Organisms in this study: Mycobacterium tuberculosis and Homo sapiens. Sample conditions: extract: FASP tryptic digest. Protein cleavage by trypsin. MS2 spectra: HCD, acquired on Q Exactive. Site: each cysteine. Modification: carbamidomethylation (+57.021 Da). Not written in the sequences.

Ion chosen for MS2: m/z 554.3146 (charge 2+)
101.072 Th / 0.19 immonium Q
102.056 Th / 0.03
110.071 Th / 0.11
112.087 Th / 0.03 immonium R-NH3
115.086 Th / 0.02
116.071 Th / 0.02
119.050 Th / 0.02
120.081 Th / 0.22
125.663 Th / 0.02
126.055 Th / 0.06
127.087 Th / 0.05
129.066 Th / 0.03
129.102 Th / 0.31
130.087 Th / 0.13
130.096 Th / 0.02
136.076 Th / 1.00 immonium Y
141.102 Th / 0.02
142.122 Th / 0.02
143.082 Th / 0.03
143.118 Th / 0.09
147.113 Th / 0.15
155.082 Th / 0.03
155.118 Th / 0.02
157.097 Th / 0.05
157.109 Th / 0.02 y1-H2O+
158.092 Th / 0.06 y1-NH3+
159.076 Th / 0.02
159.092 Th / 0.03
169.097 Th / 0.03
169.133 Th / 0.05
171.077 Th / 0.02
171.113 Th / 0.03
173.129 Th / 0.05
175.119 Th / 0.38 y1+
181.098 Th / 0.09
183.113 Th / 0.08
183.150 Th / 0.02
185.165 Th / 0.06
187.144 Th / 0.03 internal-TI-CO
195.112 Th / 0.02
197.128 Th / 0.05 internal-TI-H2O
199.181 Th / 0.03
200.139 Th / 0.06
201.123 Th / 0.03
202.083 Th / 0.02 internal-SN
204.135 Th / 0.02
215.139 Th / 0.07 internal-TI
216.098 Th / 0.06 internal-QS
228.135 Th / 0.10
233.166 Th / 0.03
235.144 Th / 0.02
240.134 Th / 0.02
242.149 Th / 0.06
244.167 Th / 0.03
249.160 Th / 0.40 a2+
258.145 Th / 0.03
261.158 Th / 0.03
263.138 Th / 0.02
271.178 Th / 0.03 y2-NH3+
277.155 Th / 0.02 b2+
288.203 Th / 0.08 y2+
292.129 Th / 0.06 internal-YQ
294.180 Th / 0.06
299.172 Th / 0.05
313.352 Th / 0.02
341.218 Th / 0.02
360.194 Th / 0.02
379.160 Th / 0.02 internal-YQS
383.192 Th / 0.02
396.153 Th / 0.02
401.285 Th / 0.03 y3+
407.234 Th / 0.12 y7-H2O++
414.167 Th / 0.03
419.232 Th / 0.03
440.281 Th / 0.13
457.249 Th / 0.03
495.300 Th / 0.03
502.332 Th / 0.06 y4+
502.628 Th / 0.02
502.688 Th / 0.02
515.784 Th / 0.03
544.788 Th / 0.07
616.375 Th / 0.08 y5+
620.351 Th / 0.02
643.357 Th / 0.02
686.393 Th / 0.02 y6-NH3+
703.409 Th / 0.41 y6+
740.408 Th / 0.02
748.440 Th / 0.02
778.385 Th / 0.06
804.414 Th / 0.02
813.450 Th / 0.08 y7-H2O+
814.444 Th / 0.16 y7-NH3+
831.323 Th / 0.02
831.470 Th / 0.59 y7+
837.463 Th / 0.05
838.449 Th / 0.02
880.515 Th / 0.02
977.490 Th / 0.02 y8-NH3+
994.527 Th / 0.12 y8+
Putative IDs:
* LYQSNTILR (0.99)
Formula: C49H82N14O15 | Calculated monoisotopic mass: 1106.6084 Da | Error: +5.6 ppm | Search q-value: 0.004 | Observed mass: 1106.615 Da